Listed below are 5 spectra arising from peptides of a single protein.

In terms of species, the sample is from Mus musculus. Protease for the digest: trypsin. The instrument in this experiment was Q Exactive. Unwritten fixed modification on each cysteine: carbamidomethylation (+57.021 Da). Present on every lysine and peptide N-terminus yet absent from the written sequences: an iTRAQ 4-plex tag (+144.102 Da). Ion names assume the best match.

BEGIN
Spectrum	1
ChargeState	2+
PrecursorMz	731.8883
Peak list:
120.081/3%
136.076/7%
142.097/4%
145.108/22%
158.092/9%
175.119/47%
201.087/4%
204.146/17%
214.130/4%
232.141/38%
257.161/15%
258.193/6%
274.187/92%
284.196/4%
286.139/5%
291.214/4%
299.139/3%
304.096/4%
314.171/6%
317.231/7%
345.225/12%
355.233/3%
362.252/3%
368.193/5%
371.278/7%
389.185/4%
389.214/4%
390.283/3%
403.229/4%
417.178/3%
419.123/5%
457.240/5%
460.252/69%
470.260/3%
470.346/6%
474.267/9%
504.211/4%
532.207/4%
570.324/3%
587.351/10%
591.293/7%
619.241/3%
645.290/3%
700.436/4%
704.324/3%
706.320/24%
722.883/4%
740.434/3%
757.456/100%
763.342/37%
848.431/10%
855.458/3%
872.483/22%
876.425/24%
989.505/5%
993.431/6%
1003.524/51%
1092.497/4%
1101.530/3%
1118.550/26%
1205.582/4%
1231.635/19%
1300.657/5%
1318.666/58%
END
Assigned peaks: 757.46 is y7, 274.19 is y2, 460.25 is b3, 1003.52 is y9, 175.12 is y1, 232.14 is b1, 763.34 is b6, 1118.55 is y10, 876.43 is b7, 706.32 is b5, 872.48 is y8, 145.11 is whole tag, 1231.64 is y11, 204.15 is a1, 257.16 is y2-NH3, 345.23 is b2, 587.35 is y5, 848.43 is a7, 158.09 is y1-NH3, 474.27 is y4, 317.23 is a2, 591.29 is b4, 314.17 is int IAE, 457.24 is y4-NH3, 286.14 is int DGI, 989.51 is b8, 419.12 is int DMDG, 201.09 is int AE, 403.23 is y3, 304.10 is int MDG, 284.20 is int GII, 700.44 is y6, 722.88 is p-H2O 2+, 417.18 is int MDGI, 570.32 is y5-NH3, 740.43 is y7-NH3, 355.23 is int GIIA, 855.46 is y8-NH3, 1101.53 is y10-NH3
Peptide call: SLDMDGIIAEVR [near certain]

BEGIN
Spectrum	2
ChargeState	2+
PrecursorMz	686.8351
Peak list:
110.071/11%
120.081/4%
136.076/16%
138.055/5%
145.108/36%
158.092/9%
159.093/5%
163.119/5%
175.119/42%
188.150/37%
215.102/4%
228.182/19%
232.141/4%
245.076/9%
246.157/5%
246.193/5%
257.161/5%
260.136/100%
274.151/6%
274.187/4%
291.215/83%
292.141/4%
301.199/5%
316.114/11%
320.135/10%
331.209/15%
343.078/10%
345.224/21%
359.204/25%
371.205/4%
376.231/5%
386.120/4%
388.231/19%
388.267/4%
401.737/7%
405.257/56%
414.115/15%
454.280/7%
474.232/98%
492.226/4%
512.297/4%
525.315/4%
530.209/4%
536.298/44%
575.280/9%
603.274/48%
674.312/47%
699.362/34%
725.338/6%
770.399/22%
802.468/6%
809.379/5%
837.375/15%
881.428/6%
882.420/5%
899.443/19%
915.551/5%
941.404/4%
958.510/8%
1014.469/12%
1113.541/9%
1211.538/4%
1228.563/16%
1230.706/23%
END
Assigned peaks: 260.14 is b1, 474.23 is b3, 291.22 is y1, 405.26 is y2, 603.27 is b4, 674.31 is b5, 536.30 is y3, 145.11 is whole tag, 699.36 is y4, 359.20 is b2, 770.40 is y5, 388.23 is y2-NH3, 899.44 is y6, 136.08 is imm Y, 331.21 is a2, 837.38 is b6, 1014.47 is y7, 316.11 is int DEA, 1113.54 is y8, 575.28 is a4, 245.08 is int DE, 881.43 is y6-H2O, 882.42 is y6-NH3, 809.38 is a6, 274.19 is y1-NH3, 215.10 is int VD, 232.14 is a1
Peptide call: DVDEAYMNK [near certain]

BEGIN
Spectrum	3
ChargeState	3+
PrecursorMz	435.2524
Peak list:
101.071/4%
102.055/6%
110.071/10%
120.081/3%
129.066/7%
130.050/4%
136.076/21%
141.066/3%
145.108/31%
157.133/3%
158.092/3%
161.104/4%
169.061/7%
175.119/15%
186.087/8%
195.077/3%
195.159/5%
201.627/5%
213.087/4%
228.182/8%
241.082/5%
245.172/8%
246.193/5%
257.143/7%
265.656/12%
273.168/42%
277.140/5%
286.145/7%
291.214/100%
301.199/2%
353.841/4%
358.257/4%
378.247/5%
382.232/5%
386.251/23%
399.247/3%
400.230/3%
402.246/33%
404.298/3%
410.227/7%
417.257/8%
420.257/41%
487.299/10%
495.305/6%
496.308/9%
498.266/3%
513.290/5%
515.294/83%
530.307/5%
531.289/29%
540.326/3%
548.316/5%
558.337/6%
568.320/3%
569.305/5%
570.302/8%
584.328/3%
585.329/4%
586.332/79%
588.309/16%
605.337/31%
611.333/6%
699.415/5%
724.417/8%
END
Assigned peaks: 291.21 is y1, 515.29 is b3, 586.33 is b4, 273.17 is b1, 420.26 is y2, 402.25 is y2-H2O, 145.11 is whole tag, 605.34 is y4, 531.29 is y3-NH3, 386.25 is b2, 588.31 is y4-NH3, 265.66 is y3-H2O 2+, 487.30 is a3, 186.09 is int GQ, 245.17 is a1, 558.34 is a4, 102.06 is imm E, 699.42 is b5, 569.31 is b4-NH3, 548.32 is y3, 530.31 is y3-H2O, 201.63 is y2-H2O 2+, 101.07 is imm Q, 358.26 is a2, 498.27 is b3-NH3, 568.32 is b4-H2O, 158.09 is int GQ-CO
Peptide call: QLEALGQEK [near certain]

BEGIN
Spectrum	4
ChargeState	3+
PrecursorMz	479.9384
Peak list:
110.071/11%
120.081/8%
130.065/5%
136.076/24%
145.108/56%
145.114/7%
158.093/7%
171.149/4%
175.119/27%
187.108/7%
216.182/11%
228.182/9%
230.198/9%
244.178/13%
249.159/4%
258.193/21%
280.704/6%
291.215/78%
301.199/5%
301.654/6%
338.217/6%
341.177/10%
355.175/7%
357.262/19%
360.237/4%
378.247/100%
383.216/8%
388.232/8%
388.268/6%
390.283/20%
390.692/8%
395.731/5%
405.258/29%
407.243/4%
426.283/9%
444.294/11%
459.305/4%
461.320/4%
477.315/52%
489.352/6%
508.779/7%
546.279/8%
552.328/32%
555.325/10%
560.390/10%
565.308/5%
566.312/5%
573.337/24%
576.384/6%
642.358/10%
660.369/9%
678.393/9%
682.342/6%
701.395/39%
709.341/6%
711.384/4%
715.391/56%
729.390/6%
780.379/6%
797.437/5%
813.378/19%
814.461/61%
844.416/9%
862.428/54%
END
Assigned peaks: 378.25 is y2, 291.22 is y1, 145.11 is whole tag, 862.43 is b7, 477.32 is y3, 573.34 is b4, 258.19 is b1, 357.26 is b2, 444.29 is b3, 642.36 is b5-H2O, 555.33 is b4-H2O, 230.20 is a1, 660.37 is b5, 426.28 is b3-H2O, 844.42 is b7-H2O, 187.11 is int VS, 729.39 is b6-H2O, 576.38 is y4, 459.31 is y3-H2O, 360.24 is y2-H2O
Peptide call: LVSESSDVVSK [near certain]

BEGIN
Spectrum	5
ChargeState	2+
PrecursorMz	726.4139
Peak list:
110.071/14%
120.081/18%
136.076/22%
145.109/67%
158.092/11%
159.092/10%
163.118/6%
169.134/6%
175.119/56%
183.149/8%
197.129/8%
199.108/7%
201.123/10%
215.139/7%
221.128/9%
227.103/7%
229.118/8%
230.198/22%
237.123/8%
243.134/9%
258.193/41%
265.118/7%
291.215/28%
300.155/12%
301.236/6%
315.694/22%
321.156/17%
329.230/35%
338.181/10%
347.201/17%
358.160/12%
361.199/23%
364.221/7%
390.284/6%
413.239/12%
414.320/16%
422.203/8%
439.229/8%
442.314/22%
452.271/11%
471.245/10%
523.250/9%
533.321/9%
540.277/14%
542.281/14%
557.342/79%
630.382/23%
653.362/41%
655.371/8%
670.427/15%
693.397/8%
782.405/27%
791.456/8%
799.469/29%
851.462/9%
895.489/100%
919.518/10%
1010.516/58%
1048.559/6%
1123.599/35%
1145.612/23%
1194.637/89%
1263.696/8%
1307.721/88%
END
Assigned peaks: 895.49 is y7, 1194.64 is y10, 557.34 is b4, 145.11 is whole tag, 1010.52 is y8, 175.12 is y1, 653.36 is y5, 258.19 is b1, 329.23 is b2, 1123.60 is y9, 799.47 is b6, 782.41 is y6, 442.31 is b3, 230.20 is a1, 136.08 is imm Y, 321.16 is y2-NH3, 414.32 is a3, 670.43 is b5, 540.28 is y4, 358.16 is int DIE, 413.24 is int ALDI, 300.16 is int ALD, 158.09 is y1-NH3, 338.18 is y2, 471.25 is int LDIE, 201.12 is int LD-CO, 243.13 is int IE, 523.25 is y4-NH3, 422.20 is y3-NH3, 197.13 is int IT-H2O, 237.12 is int TY-CO, 229.12 is int LD, 439.23 is y3, 265.12 is int TY, 215.14 is int IT, 301.24 is a2
Peptide call: LALDIEITTYR [near certain]

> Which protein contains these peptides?
Keratin, type II cytoskeletal 8 (Krt8, P11679).

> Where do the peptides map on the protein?
QLEALGQEK (156-164), DVDEAYMNK (205-213), SLDMDGIIAEVR (259-270), LALDIEITTYR (388-398), LVSESSDVVSK (480-490).

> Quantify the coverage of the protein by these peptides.
Sequence coverage is 11% (52 of 490 residues).